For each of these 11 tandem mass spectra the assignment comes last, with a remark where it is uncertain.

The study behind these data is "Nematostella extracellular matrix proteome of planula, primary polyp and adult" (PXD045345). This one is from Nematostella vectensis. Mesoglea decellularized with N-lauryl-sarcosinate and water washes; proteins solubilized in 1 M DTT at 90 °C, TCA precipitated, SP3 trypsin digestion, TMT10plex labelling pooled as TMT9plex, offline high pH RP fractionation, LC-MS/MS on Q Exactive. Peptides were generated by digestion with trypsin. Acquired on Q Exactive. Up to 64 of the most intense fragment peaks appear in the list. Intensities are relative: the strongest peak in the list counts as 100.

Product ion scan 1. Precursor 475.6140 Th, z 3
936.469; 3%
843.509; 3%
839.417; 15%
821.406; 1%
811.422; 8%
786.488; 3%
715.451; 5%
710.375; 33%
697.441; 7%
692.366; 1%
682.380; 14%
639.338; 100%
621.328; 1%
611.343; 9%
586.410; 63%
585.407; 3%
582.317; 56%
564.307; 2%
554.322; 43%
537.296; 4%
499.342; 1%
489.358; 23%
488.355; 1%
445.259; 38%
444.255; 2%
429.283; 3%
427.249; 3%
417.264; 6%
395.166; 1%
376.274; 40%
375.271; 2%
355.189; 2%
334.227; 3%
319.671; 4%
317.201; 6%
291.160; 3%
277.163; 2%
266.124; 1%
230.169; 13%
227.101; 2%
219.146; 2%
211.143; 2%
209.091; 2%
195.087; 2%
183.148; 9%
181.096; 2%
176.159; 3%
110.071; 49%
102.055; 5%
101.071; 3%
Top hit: not identified
Measured neutral mass: 1423.820 Da

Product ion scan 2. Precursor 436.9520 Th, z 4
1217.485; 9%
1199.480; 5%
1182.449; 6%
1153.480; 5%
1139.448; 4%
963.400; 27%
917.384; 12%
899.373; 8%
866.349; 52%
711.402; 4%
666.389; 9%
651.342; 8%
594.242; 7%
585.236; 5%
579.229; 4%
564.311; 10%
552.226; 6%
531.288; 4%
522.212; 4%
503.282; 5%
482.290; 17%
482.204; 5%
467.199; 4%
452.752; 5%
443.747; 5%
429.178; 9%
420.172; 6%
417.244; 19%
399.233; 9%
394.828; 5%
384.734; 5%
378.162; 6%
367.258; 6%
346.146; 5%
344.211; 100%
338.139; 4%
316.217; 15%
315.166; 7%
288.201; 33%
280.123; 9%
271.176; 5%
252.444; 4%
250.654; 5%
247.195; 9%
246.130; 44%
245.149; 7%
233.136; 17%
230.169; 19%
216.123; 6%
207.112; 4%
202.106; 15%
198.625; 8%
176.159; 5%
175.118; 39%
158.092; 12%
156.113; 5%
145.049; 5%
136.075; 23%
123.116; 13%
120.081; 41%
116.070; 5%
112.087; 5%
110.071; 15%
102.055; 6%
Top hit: [TMT6plex]-NPSNGEPMSFELR with a calcium ion in place of two protons (+37.947 Da) (unlocalised) - 0.90
Species: Nematostella vectensis; Measured neutral mass: 1743.779 Da
Annotated peaks:
1217.485; 9% (y_10)
1199.480; 5% (y_10-H2O)
1182.449; 6% (unknown)
1153.480; 5% (unknown)
1139.448; 4% (unknown)
963.400; 27% (b_7)
917.384; 12% (unknown)
899.373; 8% (unknown)
866.349; 52% (b_6)
711.402; 4% (unknown)
666.389; 9% (unknown)
651.342; 8% (y_5)
594.242; 7% (unknown)
585.236; 5% (unknown)
579.229; 4% (unknown)
564.311; 10% (y_4)
552.226; 6% (y_9 2+)
531.288; 4% (unknown)
522.212; 4% (unknown)
503.282; 5% (unknown)
482.290; 17% (unknown)
482.204; 5% (unknown)
467.199; 4% (unknown)
452.752; 5% (unknown)
443.747; 5% (unknown)
429.178; 9% (unknown)
420.172; 6% (unknown)
417.244; 19% (y_3)
399.233; 9% (y_3-H2O)
394.828; 5% (unknown)
384.734; 5% (unknown)
378.162; 6% (unknown)
367.258; 6% (unknown)
346.146; 5% (unknown)
344.211; 100% (b_1)
338.139; 4% (unknown)
316.217; 15% (a_1)
315.166; 7% (unknown)
288.201; 33% (y_2)
280.123; 9% (unknown)
271.176; 5% (y_2-NH3)
252.444; 4% (unknown)
250.654; 5% (unknown)
247.195; 9% (unknown)
246.130; 44% (unknown)
245.149; 7% (unknown)
233.136; 17% (unknown)
230.169; 19% (tag ion)
216.123; 6% (unknown)
207.112; 4% (unknown)
202.106; 15% (unknown)
198.625; 8% (unknown)
176.159; 5% (unknown)
175.118; 39% (y_1)
158.092; 12% (y_1-NH3)
156.113; 5% (unknown)
145.049; 5% (unknown)
136.075; 23% (unknown)
123.116; 13% (unknown)
120.081; 41% (imm(F))
116.070; 5% (unknown)
112.087; 5% (imm(R-NH3))
110.071; 15% (unknown)
102.055; 6% (imm(E))

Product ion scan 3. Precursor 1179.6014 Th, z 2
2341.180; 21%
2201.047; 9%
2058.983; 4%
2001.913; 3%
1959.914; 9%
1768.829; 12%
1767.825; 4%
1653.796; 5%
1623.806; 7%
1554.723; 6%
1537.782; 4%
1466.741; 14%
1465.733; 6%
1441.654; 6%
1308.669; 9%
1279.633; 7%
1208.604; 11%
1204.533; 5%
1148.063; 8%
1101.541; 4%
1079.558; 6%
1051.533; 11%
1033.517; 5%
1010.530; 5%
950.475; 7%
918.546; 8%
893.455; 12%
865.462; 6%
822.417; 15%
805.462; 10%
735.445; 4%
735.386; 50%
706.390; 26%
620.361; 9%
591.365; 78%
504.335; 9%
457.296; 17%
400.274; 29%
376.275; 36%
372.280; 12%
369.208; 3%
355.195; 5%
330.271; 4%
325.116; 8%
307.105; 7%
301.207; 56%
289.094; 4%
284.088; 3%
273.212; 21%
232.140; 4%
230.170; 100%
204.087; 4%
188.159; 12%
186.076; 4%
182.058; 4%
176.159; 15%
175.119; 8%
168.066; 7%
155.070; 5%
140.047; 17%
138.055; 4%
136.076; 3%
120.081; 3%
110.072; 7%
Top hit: not identified
Measured neutral mass: 2357.188 Da

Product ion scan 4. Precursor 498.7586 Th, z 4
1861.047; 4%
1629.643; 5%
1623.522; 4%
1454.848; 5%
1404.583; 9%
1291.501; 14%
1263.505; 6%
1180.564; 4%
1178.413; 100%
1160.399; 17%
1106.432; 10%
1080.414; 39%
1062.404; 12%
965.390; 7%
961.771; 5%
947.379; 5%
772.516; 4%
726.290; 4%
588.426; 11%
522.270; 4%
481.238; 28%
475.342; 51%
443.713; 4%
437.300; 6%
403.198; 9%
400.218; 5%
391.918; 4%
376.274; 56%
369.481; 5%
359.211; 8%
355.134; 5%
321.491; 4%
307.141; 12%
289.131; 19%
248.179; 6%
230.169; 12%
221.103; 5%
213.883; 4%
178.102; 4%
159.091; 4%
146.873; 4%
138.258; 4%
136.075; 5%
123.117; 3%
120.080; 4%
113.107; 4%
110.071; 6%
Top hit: [TMT6plex]-EYMEQDDILIVK[TMT6plex] with a potassium ion in place of a proton (+37.956 Da) (unlocalised) - 0.90
Species: Nematostella vectensis; Measured neutral mass: 1991.005 Da
Annotated peaks:
1861.047; 4% (unknown)
1629.643; 5% (unknown)
1623.522; 4% (unknown)
1454.848; 5% (unknown)
1404.583; 9% (b_9)
1291.501; 14% (b_8)
1263.505; 6% (a_8)
1180.564; 4% (unknown)
1178.413; 100% (b_7)
1160.399; 17% (b_7-H2O)
1106.432; 10% (unknown)
1080.414; 39% (unknown)
1062.404; 12% (unknown)
965.390; 7% (unknown)
961.771; 5% (unknown)
947.379; 5% (unknown)
772.516; 4% (unknown)
726.290; 4% (unknown)
588.426; 11% (y_3)
522.270; 4% (b_2)
481.238; 28% (unknown)
475.342; 51% (y_2)
443.713; 4% (unknown)
437.300; 6% (unknown)
403.198; 9% (unknown)
400.218; 5% (unknown)
391.918; 4% (unknown)
376.274; 56% (y_1)
369.481; 5% (unknown)
359.211; 8% (b_1)
355.134; 5% (unknown)
321.491; 4% (unknown)
307.141; 12% (unknown)
289.131; 19% (unknown)
248.179; 6% (unknown)
230.169; 12% (tag ion)
221.103; 5% (unknown)
213.883; 4% (unknown)
178.102; 4% (unknown)
159.091; 4% (unknown)
146.873; 4% (unknown)
138.258; 4% (unknown)
136.075; 5% (imm(Y))
123.117; 3% (unknown)
120.080; 4% (unknown)
113.107; 4% (unknown)
110.071; 6% (unknown)

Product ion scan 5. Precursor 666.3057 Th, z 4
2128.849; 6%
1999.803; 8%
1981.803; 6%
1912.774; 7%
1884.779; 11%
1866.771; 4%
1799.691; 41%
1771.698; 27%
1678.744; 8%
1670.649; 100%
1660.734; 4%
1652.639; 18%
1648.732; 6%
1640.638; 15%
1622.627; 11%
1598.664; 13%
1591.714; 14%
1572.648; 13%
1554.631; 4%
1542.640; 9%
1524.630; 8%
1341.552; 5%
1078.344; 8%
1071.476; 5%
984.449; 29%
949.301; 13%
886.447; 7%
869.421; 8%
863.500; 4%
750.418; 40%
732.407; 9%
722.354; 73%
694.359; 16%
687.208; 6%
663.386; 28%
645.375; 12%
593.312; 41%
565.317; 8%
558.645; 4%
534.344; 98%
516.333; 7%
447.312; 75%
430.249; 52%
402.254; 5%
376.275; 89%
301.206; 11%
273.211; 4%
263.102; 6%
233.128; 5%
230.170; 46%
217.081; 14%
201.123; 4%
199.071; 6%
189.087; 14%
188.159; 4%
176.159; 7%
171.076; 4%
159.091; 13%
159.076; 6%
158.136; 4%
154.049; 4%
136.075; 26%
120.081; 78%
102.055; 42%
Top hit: [TMT6plex]-AEYEFDSPYWDEISESAK[TMT6plex] + a potassium ion in place of a proton (+37.956 Da) (site open) - 0.90
Species: Nematostella vectensis; Measured neutral mass: 2661.194 Da
Annotated peaks:
2128.849; 6% (b_15)
1999.803; 8% (b_14)
1981.803; 6% (b_14-H2O)
1912.774; 7% (b_13)
1884.779; 11% (a_13)
1866.771; 4% (unknown)
1799.691; 41% (b_12)
1771.698; 27% (a_12)
1678.744; 8% (y_12)
1670.649; 100% (b_11)
1660.734; 4% (y_12-H2O)
1652.639; 18% (b_11-H2O)
1648.732; 6% (unknown)
1640.638; 15% (unknown)
1622.627; 11% (unknown)
1598.664; 13% (unknown)
1591.714; 14% (y_11)
1572.648; 13% (unknown)
1554.631; 4% (unknown)
1542.640; 9% (unknown)
1524.630; 8% (unknown)
1341.552; 5% (unknown)
1078.344; 8% (unknown)
1071.476; 5% (b_7)
984.449; 29% (b_6)
949.301; 13% (unknown)
886.447; 7% (unknown)
869.421; 8% (b_5)
863.500; 4% (y_6)
750.418; 40% (y_5)
732.407; 9% (y_5-H2O)
722.354; 73% (b_4)
694.359; 16% (a_4)
687.208; 6% (unknown)
663.386; 28% (y_4)
645.375; 12% (y_4-H2O)
593.312; 41% (b_3)
565.317; 8% (a_3)
558.645; 4% (unknown)
534.344; 98% (y_3)
516.333; 7% (y_3-H2O)
447.312; 75% (y_2)
430.249; 52% (b_2)
402.254; 5% (a_2)
376.275; 89% (y_1)
301.206; 11% (b_1)
273.211; 4% (a_1)
263.102; 6% (internal-FD)
233.128; 5% (unknown)
230.170; 46% (tag ion)
217.081; 14% (internal-SE)
201.123; 4% (internal-IS)
199.071; 6% (internal-SE-H2O)
189.087; 14% (internal-SE-CO)
188.159; 4% (unknown)
176.159; 7% (unknown)
171.076; 4% (unknown)
159.091; 13% (imm(W))
159.076; 6% (internal-SA)
158.136; 4% (unknown)
154.049; 4% (unknown)
136.075; 26% (imm(Y))
120.081; 78% (imm(F))
102.055; 42% (imm(E))

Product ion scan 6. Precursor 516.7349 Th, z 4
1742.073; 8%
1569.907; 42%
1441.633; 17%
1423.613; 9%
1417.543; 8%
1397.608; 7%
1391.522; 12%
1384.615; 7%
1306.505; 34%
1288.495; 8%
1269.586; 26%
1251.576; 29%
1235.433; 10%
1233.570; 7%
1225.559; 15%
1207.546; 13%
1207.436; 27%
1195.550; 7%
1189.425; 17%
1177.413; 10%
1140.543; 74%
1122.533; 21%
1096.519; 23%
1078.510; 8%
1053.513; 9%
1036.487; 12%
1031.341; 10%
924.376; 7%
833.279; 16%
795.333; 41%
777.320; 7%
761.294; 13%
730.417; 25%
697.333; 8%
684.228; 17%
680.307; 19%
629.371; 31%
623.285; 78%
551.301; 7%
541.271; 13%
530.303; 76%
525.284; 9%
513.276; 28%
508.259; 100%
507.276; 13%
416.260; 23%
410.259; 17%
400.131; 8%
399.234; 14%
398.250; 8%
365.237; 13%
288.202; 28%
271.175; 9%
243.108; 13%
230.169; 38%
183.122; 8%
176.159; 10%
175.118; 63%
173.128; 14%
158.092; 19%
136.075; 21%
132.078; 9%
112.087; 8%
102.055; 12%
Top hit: no reliable match
Measured neutral mass: 2062.910 Da

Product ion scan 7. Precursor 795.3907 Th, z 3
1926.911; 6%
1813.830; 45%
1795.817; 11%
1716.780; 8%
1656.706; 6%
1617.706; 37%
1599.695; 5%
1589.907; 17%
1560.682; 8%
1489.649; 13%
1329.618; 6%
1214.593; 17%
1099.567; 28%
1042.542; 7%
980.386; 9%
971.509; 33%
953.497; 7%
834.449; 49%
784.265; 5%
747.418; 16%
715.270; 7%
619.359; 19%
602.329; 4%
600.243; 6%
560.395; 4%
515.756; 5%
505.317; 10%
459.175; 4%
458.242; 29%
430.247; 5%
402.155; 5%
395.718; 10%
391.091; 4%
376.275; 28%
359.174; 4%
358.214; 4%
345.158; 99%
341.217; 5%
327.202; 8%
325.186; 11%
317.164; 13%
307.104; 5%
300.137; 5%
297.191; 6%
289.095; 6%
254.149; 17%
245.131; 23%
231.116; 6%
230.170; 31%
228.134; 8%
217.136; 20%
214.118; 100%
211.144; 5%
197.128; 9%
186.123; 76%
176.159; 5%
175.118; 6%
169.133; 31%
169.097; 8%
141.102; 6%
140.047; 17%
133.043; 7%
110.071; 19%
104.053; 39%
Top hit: NVMLLPVGAC[Carbamidomethyl]DDGAHSQNEK[TMT6plex] - 0.99
Molecular formula: C96[13C]4H163N28[15N]O34S2; Calculated mass: 2383.1463 Da; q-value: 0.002; Species: Nematostella vectensis; Measured neutral mass: 2383.150 Da
Annotated peaks:
1926.911; 6% (y_16)
1813.830; 45% (y_15)
1795.817; 11% (y_15-H2O)
1716.780; 8% (y_14)
1656.706; 6% (unknown)
1617.706; 37% (y_13)
1599.695; 5% (y_13-H2O)
1589.907; 17% (unknown)
1560.682; 8% (y_12)
1489.649; 13% (y_11)
1329.618; 6% (y_10)
1214.593; 17% (y_9)
1099.567; 28% (y_8)
1042.542; 7% (y_7)
980.386; 9% (unknown)
971.509; 33% (y_6)
953.497; 7% (y_6-H2O)
834.449; 49% (y_5)
784.265; 5% (unknown)
747.418; 16% (y_4)
715.270; 7% (unknown)
619.359; 19% (y_3)
602.329; 4% (y_3-NH3)
600.243; 6% (internal-PVGAC[Carbamidomethyl]D)
560.395; 4% (unknown)
515.756; 5% (unknown)
505.317; 10% (y_2)
459.175; 4% (unknown)
458.242; 29% (b_4)
430.247; 5% (a_4)
402.155; 5% (unknown)
395.718; 10% (unknown)
391.091; 4% (internal-C[Carbamidomethyl]DD)
376.275; 28% (y_1)
359.174; 4% (unknown)
358.214; 4% (internal-MLL)
345.158; 99% (b_3)
341.217; 5% (unknown)
327.202; 8% (unknown)
325.186; 11% (internal-PVGA)
317.164; 13% (a_3)
307.104; 5% (unknown)
300.137; 5% (unknown)
297.191; 6% (unknown)
289.095; 6% (internal-GAC[Carbamidomethyl])
254.149; 17% (internal-PVG)
245.131; 23% (internal-ML)
231.116; 6% (internal-VM)
230.170; 31% (tag ion)
228.134; 8% (internal-VGA)
217.136; 20% (internal-ML-CO)
214.118; 100% (b_2)
211.144; 5% (internal-LP)
197.128; 9% (internal-PV)
186.123; 76% (a_2)
176.159; 5% (unknown)
175.118; 6% (unknown)
169.133; 31% (internal-PV-CO)
169.097; 8% (unknown)
141.102; 6% (unknown)
140.047; 17% (unknown)
133.043; 7% (imm(C(cam)))
110.071; 19% (imm(H))
104.053; 39% (imm(M))

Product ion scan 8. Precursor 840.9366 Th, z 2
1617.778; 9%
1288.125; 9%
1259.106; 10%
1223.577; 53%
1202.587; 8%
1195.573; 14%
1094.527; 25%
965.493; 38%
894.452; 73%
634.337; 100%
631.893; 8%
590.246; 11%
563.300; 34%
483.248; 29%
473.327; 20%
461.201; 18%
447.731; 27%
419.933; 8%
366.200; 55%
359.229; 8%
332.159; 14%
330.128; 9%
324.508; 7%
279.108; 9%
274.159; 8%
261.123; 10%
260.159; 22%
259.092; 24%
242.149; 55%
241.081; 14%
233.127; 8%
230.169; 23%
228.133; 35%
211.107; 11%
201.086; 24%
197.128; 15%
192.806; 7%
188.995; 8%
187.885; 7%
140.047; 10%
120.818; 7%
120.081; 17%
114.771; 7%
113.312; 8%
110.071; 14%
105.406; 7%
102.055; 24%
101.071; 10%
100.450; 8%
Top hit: [TMT6plex]-EGFAPYAEEVVQL - 0.99
Molecular formula: C75[13C]4H118N15[15N]O24; Calculated mass: 1679.8609 Da; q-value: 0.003; Species: Nematostella vectensis; Measured neutral mass: 1679.859 Da
Annotated peaks:
1617.778; 9% (unknown)
1288.125; 9% (unknown)
1259.106; 10% (unknown)
1223.577; 53% (b_9)
1202.587; 8% (unknown)
1195.573; 14% (a_9)
1094.527; 25% (b_8)
965.493; 38% (b_7)
894.452; 73% (b_6)
634.337; 100% (b_4)
631.893; 8% (unknown)
590.246; 11% (internal-PYAEE)
563.300; 34% (b_3)
483.248; 29% (unknown)
473.327; 20% (unknown)
461.201; 18% (internal-PYAE)
447.731; 27% (unknown)
419.933; 8% (unknown)
366.200; 55% (unknown)
359.229; 8% (y_3)
332.159; 14% (internal-APY)
330.128; 9% (internal-AEE)
324.508; 7% (unknown)
279.108; 9% (unknown)
274.159; 8% (unknown)
261.123; 10% (unknown)
260.159; 22% (y_2)
259.092; 24% (unknown)
242.149; 55% (y_2-H2O)
241.081; 14% (unknown)
233.127; 8% (unknown)
230.169; 23% (tag ion)
228.133; 35% (unknown)
211.107; 11% (unknown)
201.086; 24% (unknown)
197.128; 15% (unknown)
192.806; 7% (unknown)
188.995; 8% (unknown)
187.885; 7% (unknown)
140.047; 10% (unknown)
120.818; 7% (unknown)
120.081; 17% (imm(F))
114.771; 7% (unknown)
113.312; 8% (unknown)
110.071; 14% (unknown)
105.406; 7% (unknown)
102.055; 24% (imm(E))
101.071; 10% (imm(Q))
100.450; 8% (unknown)

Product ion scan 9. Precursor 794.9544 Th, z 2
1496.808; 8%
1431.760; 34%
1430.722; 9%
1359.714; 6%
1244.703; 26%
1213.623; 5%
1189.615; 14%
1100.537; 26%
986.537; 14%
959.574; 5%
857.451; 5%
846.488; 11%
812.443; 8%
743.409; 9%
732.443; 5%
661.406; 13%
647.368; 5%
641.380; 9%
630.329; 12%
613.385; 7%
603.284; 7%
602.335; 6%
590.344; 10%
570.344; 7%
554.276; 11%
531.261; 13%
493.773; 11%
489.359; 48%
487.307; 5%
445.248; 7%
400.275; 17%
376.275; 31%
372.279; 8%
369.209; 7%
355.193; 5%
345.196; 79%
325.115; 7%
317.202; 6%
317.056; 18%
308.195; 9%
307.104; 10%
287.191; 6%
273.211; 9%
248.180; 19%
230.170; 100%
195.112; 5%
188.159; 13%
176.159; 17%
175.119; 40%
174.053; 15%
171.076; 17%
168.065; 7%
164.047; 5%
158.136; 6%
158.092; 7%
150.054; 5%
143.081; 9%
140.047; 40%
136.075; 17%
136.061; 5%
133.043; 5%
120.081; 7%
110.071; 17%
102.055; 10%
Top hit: [TMT6plex]-N[Deamidated]GEVINAGDLK[TMT6plex] - 0.99
Molecular formula: C63[13C]8H119N15[15N]2O23; Calculated mass: 1587.8874 Da; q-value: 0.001; Species: Nematostella vectensis; Measured neutral mass: 1587.894 Da
Annotated peaks:
1496.808; 8% (unknown)
1431.760; 34% (unknown)
1430.722; 9% (unknown)
1359.714; 6% (unknown)
1244.703; 26% (y_10)
1213.623; 5% (b_10)
1189.615; 14% (unknown)
1100.537; 26% (b_9)
986.537; 14% (unknown)
959.574; 5% (y_7)
857.451; 5% (b_6)
846.488; 11% (y_6)
812.443; 8% (unknown)
743.409; 9% (b_5)
732.443; 5% (y_5)
661.406; 13% (y_4)
647.368; 5% (unknown)
641.380; 9% (unknown)
630.329; 12% (b_4)
613.385; 7% (unknown)
603.284; 7% (unknown)
602.335; 6% (a_4)
590.344; 10% (unknown)
570.344; 7% (unknown)
554.276; 11% (unknown)
531.261; 13% (b_3)
493.773; 11% (unknown)
489.359; 48% (y_2)
487.307; 5% (unknown)
445.248; 7% (unknown)
400.275; 17% (unknown)
376.275; 31% (y_1)
372.279; 8% (unknown)
369.209; 7% (unknown)
355.193; 5% (unknown)
345.196; 79% (b_1)
325.115; 7% (unknown)
317.202; 6% (a_1)
317.056; 18% (unknown)
308.195; 9% (unknown)
307.104; 10% (unknown)
287.191; 6% (unknown)
273.211; 9% (unknown)
248.180; 19% (unknown)
230.170; 100% (tag ion)
195.112; 5% (unknown)
188.159; 13% (unknown)
176.159; 17% (unknown)
175.119; 40% (unknown)
174.053; 15% (unknown)
171.076; 17% (unknown)
168.065; 7% (unknown)
164.047; 5% (unknown)
158.136; 6% (unknown)
158.092; 7% (unknown)
150.054; 5% (unknown)
143.081; 9% (unknown)
140.047; 40% (unknown)
136.075; 17% (unknown)
136.061; 5% (unknown)
133.043; 5% (unknown)
120.081; 7% (unknown)
110.071; 17% (unknown)
102.055; 10% (imm(E))

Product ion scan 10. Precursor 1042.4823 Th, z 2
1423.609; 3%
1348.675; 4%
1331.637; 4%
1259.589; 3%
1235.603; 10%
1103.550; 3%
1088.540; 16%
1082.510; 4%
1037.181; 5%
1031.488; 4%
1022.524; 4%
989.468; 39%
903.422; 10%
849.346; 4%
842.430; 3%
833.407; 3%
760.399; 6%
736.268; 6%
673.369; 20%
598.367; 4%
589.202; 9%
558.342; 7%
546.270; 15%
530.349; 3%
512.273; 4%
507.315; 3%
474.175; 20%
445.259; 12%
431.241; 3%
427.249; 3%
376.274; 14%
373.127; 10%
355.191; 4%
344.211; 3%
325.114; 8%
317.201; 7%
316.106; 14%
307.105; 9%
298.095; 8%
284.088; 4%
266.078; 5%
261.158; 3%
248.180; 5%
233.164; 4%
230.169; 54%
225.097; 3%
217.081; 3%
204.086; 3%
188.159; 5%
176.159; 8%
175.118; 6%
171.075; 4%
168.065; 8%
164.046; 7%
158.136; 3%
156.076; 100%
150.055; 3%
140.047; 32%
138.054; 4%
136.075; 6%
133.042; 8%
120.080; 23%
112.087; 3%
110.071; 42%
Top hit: [TMT6plex]-SQLDSNDVFLFDTGC[Carbamidomethyl]H - 0.99
Molecular formula: C87[13C]4H135N22[15N]O31S; Calculated mass: 2082.9520 Da; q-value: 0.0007; Species: Nematostella vectensis; Measured neutral mass: 2082.950 Da
Annotated peaks:
1423.609; 3% (unknown)
1348.675; 4% (unknown)
1331.637; 4% (unknown)
1259.589; 3% (unknown)
1235.603; 10% (b_9)
1103.550; 3% (unknown)
1088.540; 16% (b_8)
1082.510; 4% (unknown)
1037.181; 5% (unknown)
1031.488; 4% (unknown)
1022.524; 4% (unknown)
989.468; 39% (b_7)
903.422; 10% (unknown)
849.346; 4% (y_7)
842.430; 3% (unknown)
833.407; 3% (unknown)
760.399; 6% (b_5)
736.268; 6% (y_6)
673.369; 20% (b_4)
598.367; 4% (unknown)
589.202; 9% (y_5)
558.342; 7% (b_3)
546.270; 15% (unknown)
530.349; 3% (a_3)
512.273; 4% (unknown)
507.315; 3% (unknown)
474.175; 20% (y_4)
445.259; 12% (b_2)
431.241; 3% (unknown)
427.249; 3% (b_2-H2O)
376.274; 14% (unknown)
373.127; 10% (y_3)
355.191; 4% (unknown)
344.211; 3% (unknown)
325.114; 8% (unknown)
317.201; 7% (b_1)
316.106; 14% (y_2)
307.105; 9% (unknown)
298.095; 8% (y_2-H2O)
284.088; 4% (unknown)
266.078; 5% (unknown)
261.158; 3% (internal-FL)
248.180; 5% (unknown)
233.164; 4% (internal-FL-CO)
230.169; 54% (tag ion)
225.097; 3% (unknown)
217.081; 3% (internal-DT)
204.086; 3% (unknown)
188.159; 5% (unknown)
176.159; 8% (unknown)
175.118; 6% (unknown)
171.075; 4% (unknown)
168.065; 8% (unknown)
164.046; 7% (unknown)
158.136; 3% (unknown)
156.076; 100% (y_1)
150.055; 3% (unknown)
140.047; 32% (unknown)
138.054; 4% (unknown)
136.075; 6% (unknown)
133.042; 8% (imm(C(cam)))
120.080; 23% (imm(F))
112.087; 3% (unknown)
110.071; 42% (imm(H))

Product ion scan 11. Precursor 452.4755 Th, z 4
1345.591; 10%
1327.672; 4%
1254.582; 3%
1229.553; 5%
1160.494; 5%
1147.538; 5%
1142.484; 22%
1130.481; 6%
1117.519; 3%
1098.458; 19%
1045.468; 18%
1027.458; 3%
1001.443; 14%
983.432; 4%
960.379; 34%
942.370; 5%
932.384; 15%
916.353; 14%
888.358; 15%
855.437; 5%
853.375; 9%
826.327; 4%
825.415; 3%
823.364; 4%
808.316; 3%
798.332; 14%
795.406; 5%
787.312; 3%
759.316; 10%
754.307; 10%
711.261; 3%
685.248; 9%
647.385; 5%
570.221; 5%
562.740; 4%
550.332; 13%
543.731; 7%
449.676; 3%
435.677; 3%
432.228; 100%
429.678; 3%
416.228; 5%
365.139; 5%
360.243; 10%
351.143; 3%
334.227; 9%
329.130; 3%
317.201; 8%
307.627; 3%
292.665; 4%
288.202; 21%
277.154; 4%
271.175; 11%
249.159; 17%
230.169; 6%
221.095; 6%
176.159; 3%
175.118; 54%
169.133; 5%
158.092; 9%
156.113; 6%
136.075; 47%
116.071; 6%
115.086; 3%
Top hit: [TMT6plex]-SDPTYEISPVYLR plus a calcium ion in place of two protons (+37.947 Da), site not determined - 0.90
Species: Nematostella vectensis; Measured neutral mass: 1805.873 Da
Annotated peaks:
1345.591; 10% (unknown)
1327.672; 4% (unknown)
1254.582; 3% (unknown)
1229.553; 5% (unknown)
1160.494; 5% (b_8)
1147.538; 5% (unknown)
1142.484; 22% (b_8-H2O)
1130.481; 6% (unknown)
1117.519; 3% (unknown)
1098.458; 19% (unknown)
1045.468; 18% (unknown)
1027.458; 3% (unknown)
1001.443; 14% (unknown)
983.432; 4% (unknown)
960.379; 34% (b_6)
942.370; 5% (b_6-H2O)
932.384; 15% (a_6)
916.353; 14% (unknown)
888.358; 15% (unknown)
855.437; 5% (unknown)
853.375; 9% (unknown)
826.327; 4% (unknown)
825.415; 3% (unknown)
823.364; 4% (unknown)
808.316; 3% (unknown)
798.332; 14% (unknown)
795.406; 5% (unknown)
787.312; 3% (unknown)
759.316; 10% (unknown)
754.307; 10% (unknown)
711.261; 3% (unknown)
685.248; 9% (unknown)
647.385; 5% (y_5)
570.221; 5% (unknown)
562.740; 4% (unknown)
550.332; 13% (y_4)
543.731; 7% (unknown)
449.676; 3% (unknown)
435.677; 3% (unknown)
432.228; 100% (b_2)
429.678; 3% (unknown)
416.228; 5% (unknown)
365.139; 5% (unknown)
360.243; 10% (unknown)
351.143; 3% (unknown)
334.227; 9% (unknown)
329.130; 3% (unknown)
317.201; 8% (b_1)
307.627; 3% (unknown)
292.665; 4% (unknown)
288.202; 21% (y_2)
277.154; 4% (internal-YL)
271.175; 11% (y_2-NH3)
249.159; 17% (internal-YL-CO)
230.169; 6% (tag ion)
221.095; 6% (unknown)
176.159; 3% (unknown)
175.118; 54% (y_1)
169.133; 5% (unknown)
158.092; 9% (y_1-NH3)
156.113; 6% (unknown)
136.075; 47% (imm(Y))
116.071; 6% (unknown)
115.086; 3% (unknown)